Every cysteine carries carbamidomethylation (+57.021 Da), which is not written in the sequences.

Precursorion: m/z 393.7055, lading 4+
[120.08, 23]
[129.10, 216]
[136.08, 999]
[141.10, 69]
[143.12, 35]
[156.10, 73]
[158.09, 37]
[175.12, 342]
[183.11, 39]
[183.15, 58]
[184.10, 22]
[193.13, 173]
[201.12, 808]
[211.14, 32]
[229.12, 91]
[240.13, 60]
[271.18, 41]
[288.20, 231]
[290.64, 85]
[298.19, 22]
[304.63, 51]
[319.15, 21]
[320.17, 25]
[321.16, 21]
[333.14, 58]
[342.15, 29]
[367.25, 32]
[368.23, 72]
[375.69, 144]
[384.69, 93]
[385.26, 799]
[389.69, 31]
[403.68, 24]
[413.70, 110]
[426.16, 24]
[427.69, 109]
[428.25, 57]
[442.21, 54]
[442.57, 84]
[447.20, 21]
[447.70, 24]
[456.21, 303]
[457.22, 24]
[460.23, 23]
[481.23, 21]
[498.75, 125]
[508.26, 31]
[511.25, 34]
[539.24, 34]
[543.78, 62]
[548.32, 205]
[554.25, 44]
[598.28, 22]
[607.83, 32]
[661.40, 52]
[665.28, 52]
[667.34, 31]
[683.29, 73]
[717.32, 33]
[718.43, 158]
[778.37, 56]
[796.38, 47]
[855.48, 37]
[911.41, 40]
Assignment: DIEKACHGIYPLR, very strong
Modified residues: only the fixed ones
Theoretical neutral mass: 1570.7926 Da
Precursor error: +0.2 ppm
Share of listed intensity explained: 71%
Cleavages seen: 11 of 12
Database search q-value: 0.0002
Protein: Small ribosomal subunit protein eS1 (LOC113498677, A0A7E5W2S7)
Location: 199-211
Taxon: Trichoplusia ni
Neutral mass: 1570.793 Da
Ion assignments: imm(Y) (136.08), y1-NH3 (158.09), y1 (175.12), int. PL-CO (183.15), y3++ (193.13), a2 (201.12), int. PL (211.14), b2 (229.12), y2-NH3 (271.18), y2 (288.20), y3-H2O (367.25), y3-NH3 (368.23), y3 (385.26), int. ACHG (426.16), b7++ (427.69), y7++ (428.25), b8-H2O++ (447.20), b8++ (456.21), y8++ (508.26), y9++ (543.78), y4 (548.32), y10++ (607.83), y5 (661.40), b6 (717.32), y6 (718.43), y7 (855.48), b8 (911.41)

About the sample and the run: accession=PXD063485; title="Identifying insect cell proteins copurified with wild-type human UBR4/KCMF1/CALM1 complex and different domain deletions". Sample source (organism): Trichoplusia ni. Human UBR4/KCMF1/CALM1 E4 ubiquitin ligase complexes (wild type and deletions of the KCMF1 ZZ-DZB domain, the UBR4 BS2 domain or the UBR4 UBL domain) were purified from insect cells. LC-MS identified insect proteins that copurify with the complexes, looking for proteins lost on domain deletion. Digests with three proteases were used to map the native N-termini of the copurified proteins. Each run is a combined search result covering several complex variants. Recorded for this sample: strain: High Five cells; material: purified recombinant human UBR4/KCMF1/CALM1 complex with copurified insect proteins; extract: HisTrap affinity and size-exclusion purification. Protease: Asp-N. Spectra were acquired by HCD fragmentation; the instrument was Orbitrap Exploris 480.